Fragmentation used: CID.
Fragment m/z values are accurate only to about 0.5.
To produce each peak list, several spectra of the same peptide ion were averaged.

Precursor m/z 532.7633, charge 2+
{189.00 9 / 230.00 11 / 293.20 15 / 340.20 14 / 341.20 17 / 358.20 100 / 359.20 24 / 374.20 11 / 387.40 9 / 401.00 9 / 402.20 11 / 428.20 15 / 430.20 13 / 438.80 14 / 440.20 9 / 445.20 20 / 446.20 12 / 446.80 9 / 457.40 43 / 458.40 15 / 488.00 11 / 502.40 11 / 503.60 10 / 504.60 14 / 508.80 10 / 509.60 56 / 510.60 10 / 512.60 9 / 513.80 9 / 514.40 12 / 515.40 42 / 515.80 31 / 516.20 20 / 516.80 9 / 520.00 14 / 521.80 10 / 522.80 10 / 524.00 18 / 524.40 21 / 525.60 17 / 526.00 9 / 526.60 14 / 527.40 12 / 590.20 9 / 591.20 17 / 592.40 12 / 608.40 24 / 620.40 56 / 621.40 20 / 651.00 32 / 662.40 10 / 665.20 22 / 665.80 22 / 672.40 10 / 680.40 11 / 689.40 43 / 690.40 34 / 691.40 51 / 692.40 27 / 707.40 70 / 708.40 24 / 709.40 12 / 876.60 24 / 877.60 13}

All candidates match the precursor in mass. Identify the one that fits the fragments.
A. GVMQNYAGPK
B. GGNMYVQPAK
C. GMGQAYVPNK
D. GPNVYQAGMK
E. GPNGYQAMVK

It is C, GMGQAYVPNK.

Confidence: 0.99
Peak annotations: 358.20: y3, 457.40: y4, 620.40: y5, 691.40: y6, 876.60: y8, 189.00: b2, 374.20: b4, 445.20: b5, 608.40: b6, 707.40: b7, 340.20: y3-H2O, 341.20: y3-NH3, 428.20: b5-NH3, 591.20: b6-NH3, 689.40: b7-H2O, 524.00: parent-H2O²⁺, 359.20: y3 isotope, 458.40: y4 isotope, 621.40: y5 isotope, 692.40: y6 isotope, 708.40: b7 isotope, 877.60: y8 isotope